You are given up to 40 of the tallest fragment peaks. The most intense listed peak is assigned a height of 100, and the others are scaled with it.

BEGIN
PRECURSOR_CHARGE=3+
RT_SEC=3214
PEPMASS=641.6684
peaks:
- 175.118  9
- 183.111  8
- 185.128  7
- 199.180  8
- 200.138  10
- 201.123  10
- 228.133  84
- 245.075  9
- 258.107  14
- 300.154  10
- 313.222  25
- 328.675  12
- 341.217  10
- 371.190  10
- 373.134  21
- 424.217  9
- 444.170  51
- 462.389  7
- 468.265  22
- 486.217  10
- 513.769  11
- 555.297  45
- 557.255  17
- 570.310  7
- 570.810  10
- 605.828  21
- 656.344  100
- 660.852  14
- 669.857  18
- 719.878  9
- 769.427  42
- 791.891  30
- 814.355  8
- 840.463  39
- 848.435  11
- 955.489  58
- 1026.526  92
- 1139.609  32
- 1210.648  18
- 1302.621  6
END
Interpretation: GGLIDEQALADAITSGHVR
ID confidence: 0.99
PTMs: none
Molecular formula: C81H135N25O29
Calculated mass: 1921.9858 Da
Intensity explained: 90%
From protein: D-3-phosphoglycerate dehydrogenase (serA, I7FJ29)
Residues: 233-251
Order not fixed by the main ion series: G1-L3, D5-E6, G16-V18
Assignments: 175.118 y(1) +R; 468.265 y(4) +GHV; 555.297 y(5) +S; 656.344 y(6) +T; 328.675 y(6)²⁺; 769.427 y(7) +I; 840.463 y(8) +A; 955.489 y(9) +D; 1026.526 y(10) +A; 513.769 y(10)²⁺; 1139.609 y(11) +L; 570.310 y(11)²⁺; 1210.648 y(12) +A; 605.828 y(12)²⁺; 669.857 y(13)²⁺ +Q; 791.891 y(15)²⁺ +DE; 848.435 y(16)²⁺ +I; 228.133 b(3) +GGL; 341.217 b(4) +I; 660.852 y(13)-H2O²⁺; 200.138 a(3); 313.222 a(4); 185.128 internal-AL; 245.075 internal-DE; 258.107 internal-EQ; 300.154 internal-LAD; 371.190 internal-ALAD; 373.134 internal-DEQ; 444.170 internal-DEQA; 486.217 internal-IDEQ

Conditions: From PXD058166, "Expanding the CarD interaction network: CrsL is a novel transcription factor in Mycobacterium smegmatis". This one is from Mycolicibacterium smegmatis. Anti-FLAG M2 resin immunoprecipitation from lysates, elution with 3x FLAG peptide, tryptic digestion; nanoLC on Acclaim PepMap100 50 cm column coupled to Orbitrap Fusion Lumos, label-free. Experimental condition: material: cells; genotype: CarD-FLAG; treatment: anhydrotetracycline induction; dose: 1 ng/mL anhydrotetracycline; time: stationary phase (24 h); medium: Middlebrook 7H9 with 0.2% glycerol and 0.05% Tween 80; extract: anti-FLAG immunoprecipitation eluate. Protease used: trypsin. The mass spectrometer used was Orbitrap Fusion Lumos, with HCD as the fragmentation method.